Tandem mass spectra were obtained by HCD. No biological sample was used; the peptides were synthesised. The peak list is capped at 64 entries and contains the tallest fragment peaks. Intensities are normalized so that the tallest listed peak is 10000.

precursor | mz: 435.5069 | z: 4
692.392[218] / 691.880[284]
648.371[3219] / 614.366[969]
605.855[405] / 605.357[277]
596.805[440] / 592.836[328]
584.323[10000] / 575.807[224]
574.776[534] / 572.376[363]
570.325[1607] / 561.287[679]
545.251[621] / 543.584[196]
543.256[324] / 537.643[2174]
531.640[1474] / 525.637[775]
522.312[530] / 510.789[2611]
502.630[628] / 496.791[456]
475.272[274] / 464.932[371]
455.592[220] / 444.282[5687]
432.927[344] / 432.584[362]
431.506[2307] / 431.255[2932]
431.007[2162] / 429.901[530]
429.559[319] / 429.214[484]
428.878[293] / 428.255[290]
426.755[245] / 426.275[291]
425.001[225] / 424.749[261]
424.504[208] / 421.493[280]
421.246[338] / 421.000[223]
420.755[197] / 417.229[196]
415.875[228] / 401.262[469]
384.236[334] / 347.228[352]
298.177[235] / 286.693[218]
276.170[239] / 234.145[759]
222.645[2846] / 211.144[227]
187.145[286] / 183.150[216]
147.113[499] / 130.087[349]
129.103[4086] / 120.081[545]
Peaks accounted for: immonium F (120.081) | y1-H2O (129.103) | y1-NH3 (130.087) | y1 (147.113) | PL-CO internal (183.150) | PL internal (211.144) | y4^2 (222.645) | y2 (234.145) | FK internal (276.170) | y5^2 (286.693) | PLS internal (298.177) | y3 (347.228) | b3 (384.236) | y4-H2O (426.275) | precursor-H2O^4 (431.007) | precursor-NH3^4 (431.255) | precursor-NH3^4 13C (431.506) | b11^3 (432.584) | y4 (444.282) | b12^3 (464.932) | b8^2 (475.272) | b13^3 (502.630) | b9^2 (510.789) | b14^3 (531.640) | y5 (572.376) | b10-NH3^2 (575.807) | b10^2 (584.323) | y11-H2O^2 (605.357) | y11-NH3^2 (605.855) | y11^2 (614.366) | b11^2 (648.371)
Sequence: RNLQPRPSAFKPLSK (99%)
Modified residues: none
Mass error: -1.0 ppm
Matched intensity: 75%
Cleavages seen: 9 of 14
Precursor neutral mass: 1737.998 Da
Stretches of unproven order: R1-L3, P5-S8